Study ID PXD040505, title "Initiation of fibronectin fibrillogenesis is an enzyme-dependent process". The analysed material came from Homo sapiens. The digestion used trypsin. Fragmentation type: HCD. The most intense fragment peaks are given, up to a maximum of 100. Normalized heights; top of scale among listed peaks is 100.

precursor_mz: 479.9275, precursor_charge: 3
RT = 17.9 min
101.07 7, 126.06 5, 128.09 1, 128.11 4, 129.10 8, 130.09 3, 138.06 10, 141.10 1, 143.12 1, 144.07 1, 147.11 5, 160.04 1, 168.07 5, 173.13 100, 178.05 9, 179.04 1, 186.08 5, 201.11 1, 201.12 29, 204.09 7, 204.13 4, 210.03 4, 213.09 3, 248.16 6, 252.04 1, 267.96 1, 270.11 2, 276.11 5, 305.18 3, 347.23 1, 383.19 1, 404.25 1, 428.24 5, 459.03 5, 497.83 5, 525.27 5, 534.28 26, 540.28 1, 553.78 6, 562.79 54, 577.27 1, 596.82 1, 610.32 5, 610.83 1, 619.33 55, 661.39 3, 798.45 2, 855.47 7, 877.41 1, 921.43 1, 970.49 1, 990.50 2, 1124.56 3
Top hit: TVIGPDGHK[+57.0215]EVTK 35% or TVIGPDGHKE[+57.0215]VTK 30% or TVIGPDGH[+57.0215]KEVTK 5%
Too few site-determining ions to place the modification firmly.
Precursor neutral mass: 1436.761 Da
Interpreted peaks for the first candidate:
- 129.10: y1-H2O
- 130.09: y1-NH3
- 147.11: y1
- 173.13: a2
- 201.12: b2
- 213.09: int. PD
- 248.16: y2
- 270.11: int. GPD
- 347.23: y3
- 383.19: int. IGPD
- 428.24: y7^2+
- 525.27: y9-H2O^2+
- 534.28: y9^2+
- 553.78: y10-H2O^2+
- 562.79: y10^2+
- 619.33: y11^2+
- 661.39: y5
- 798.45: y6
- 855.47: y7
- 970.49: y8
- 1124.56: y10